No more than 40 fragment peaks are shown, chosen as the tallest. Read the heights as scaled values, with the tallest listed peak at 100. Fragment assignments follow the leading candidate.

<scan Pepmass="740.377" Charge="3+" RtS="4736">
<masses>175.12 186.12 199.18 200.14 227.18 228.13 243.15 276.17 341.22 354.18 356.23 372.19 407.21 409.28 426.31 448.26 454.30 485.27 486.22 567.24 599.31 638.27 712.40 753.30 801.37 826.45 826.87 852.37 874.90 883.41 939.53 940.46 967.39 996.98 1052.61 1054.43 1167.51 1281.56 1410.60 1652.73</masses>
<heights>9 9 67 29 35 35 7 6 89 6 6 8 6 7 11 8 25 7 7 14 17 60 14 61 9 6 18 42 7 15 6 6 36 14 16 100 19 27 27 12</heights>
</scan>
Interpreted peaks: 175.12 y1; 276.17 y2; 407.21 y3; 567.24 y4; 638.27 y5; 753.30 y6; 852.37 y7; 967.39 y8; 1054.43 y9; 1167.51 y10; 1281.56 y11; 1410.60 y12; 1652.73 y15; 826.87 y15 2+; 883.41 y16 2+; 996.98 y18 2+; 227.18 b2; 341.22 b3; 454.30 b4; 1052.61 b10; 874.90 y16-NH3 2+; 199.18 a2; 426.31 a4; 186.12 GK internal; 200.14 IN-CO internal; 228.13 IN internal; 243.15 GGK internal; 354.18 KEN-H2O internal; 356.23 LGGK internal; 372.19 KEN internal; 485.27 KENI internal
Interpretation: IINLLGGKENISDVDAC[Carbamidomethyl]MTR
Confidence in the match: almost certain, 99%
Modified residues: carbamidomethylation on C17
Monoisotopic mass: 2218.1086 Da
Cleavages seen: 16 of 19

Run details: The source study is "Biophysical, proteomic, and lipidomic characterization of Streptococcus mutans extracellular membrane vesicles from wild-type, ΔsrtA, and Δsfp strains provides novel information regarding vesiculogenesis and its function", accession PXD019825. Origin (species): Streptococcus mutans serotype C. The sample: material: cytoplasmic membrane; medium: Terleckyj defined medium; genotype: wild type. The protease here was trypsin. The experiment used Q Exactive HF as its mass spectrometer.